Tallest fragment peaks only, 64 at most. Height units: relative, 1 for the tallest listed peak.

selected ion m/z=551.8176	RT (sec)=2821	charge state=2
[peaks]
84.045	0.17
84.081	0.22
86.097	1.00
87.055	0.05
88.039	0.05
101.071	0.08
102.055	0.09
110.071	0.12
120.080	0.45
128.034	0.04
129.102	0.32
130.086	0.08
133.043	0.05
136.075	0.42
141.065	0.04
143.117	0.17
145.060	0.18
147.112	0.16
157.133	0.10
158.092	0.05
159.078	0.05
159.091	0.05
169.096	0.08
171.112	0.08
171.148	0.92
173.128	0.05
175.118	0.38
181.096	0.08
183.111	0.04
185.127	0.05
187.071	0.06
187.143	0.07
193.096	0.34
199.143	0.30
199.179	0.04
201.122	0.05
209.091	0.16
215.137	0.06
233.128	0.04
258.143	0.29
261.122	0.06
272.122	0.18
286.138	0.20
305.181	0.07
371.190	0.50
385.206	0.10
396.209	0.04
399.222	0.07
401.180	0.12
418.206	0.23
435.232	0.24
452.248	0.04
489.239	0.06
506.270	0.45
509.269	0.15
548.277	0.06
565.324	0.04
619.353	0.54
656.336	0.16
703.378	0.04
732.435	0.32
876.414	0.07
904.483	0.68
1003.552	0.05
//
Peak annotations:
175.118 → y1 +R
435.232 → y3 +PY
506.270 → y4 +A
619.353 → y5 +L
732.435 → y6 +L
904.483 → y7 +D[+57.0215]
1003.552 → y8 +V
199.143 → b2 +VV
371.190 → b3 +D[+57.0215]
158.092 → y1-NH3
418.206 → y3-NH3
489.239 → y4-NH3
171.148 → a2
157.133 → int(LA-CO)
169.096 → int(AP)
185.127 → int(LA)
233.128 → int(PY-CO)
258.143 → int(D[+57.0215]L-CO)
261.122 → int(PY)
272.122 → int(VD[+57.0215])
286.138 → int(D[+57.0215]L)
385.206 → int(VD[+57.0215]L)
399.222 → int(D[+57.0215]LL)
86.097 → imm. L/I
136.075 → imm. Y
Match: VVD[+57.0215]LLAPYR
Confidence: probable
PTMs: carbamidomethylation on D3
Calculated mass: 1101.6182 Da
Share of listed intensity explained: 63%
Bond coverage: 7 of 8
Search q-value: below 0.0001
Source protein: ATP synthase subunit beta, chloroplastic (atpB, A0T0D2)
Location: 139-147
Protein's organism: Phaeodactylum tricornutum
Observed mass: 1101.621 Da

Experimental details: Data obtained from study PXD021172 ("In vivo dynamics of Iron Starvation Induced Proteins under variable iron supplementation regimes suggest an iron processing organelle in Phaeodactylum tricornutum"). Organism: Phaeodactylum tricornutum. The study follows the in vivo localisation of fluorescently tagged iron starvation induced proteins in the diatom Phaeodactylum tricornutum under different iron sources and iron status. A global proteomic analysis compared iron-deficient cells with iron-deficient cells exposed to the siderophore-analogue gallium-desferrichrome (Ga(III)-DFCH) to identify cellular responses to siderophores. Recorded for this sample: material: cells. Proteins were digested with trypsin. Note that the instrument was Q Exactive Plus.